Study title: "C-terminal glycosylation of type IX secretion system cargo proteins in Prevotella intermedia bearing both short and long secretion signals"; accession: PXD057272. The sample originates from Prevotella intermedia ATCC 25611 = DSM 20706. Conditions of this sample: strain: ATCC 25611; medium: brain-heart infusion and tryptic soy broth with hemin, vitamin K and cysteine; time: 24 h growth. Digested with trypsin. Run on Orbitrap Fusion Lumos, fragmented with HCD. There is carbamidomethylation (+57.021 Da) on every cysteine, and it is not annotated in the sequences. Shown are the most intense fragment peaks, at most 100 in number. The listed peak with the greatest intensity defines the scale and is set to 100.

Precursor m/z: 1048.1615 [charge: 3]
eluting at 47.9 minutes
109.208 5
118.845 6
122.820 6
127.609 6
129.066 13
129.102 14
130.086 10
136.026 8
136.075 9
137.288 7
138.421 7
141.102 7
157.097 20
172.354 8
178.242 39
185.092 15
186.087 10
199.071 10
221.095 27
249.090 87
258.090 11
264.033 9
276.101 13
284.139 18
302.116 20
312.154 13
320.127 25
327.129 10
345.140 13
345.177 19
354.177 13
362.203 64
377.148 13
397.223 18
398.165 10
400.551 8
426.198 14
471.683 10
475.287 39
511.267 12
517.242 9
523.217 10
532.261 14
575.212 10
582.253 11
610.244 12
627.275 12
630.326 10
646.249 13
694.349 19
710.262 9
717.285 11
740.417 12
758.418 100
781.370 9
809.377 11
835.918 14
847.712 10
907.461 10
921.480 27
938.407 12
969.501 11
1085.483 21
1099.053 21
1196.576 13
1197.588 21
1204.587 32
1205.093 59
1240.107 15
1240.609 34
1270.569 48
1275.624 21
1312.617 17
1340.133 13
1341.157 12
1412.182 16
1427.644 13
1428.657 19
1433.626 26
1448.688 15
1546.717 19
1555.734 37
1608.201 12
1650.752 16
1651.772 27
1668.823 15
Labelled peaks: 362.203 [y3 +NTK], 475.287 [y4 +I], 758.418 [y6 +PW], 921.480 [y7 +Y], 1197.588 [y9 +FE], 1312.617 [y10 +D], 1427.644 [y11 +D], 1555.734 [y12 +K], 1668.823 [y13 +I], 1204.587 [y20(2+)], 1240.107 [y21(2+) +A], 1275.624 [y22(2+) +A], 1412.182 [y25(2+) +GSE], 249.090 [b2 +M[Oxidation]T], 320.127 [b3 +A], 377.148 [b4 +G], 129.102 [y1-18], 130.086 [y1-17], 345.177 [y3-17], 185.092 [b2-64], 302.116 [b3-18], 575.212 [b6-18], 646.249 [b7-18], 717.285 [b8-18], 221.095 [a2], 129.066 [int AG], 284.139 [int PW], 312.154 [int PDV], 345.140 [int AGSE], 397.223 [int PWI], 426.198 [int PDVN], 511.267 [int PWIN], 627.275 [int PDVNNS], 136.075 [Y immonium], 1205.093 [y20(2+) 13C], 1240.609 [y21(2+) 13C], 1428.657 [y11 13C]
Possible identities:
1) M[Oxidation]TAGSEAAPDVNNSLIKDDFEYPWINTK (99%)
PTMs: oxidation on M1
Elemental formula: C138H208N34O48S
Matched intensity: 58%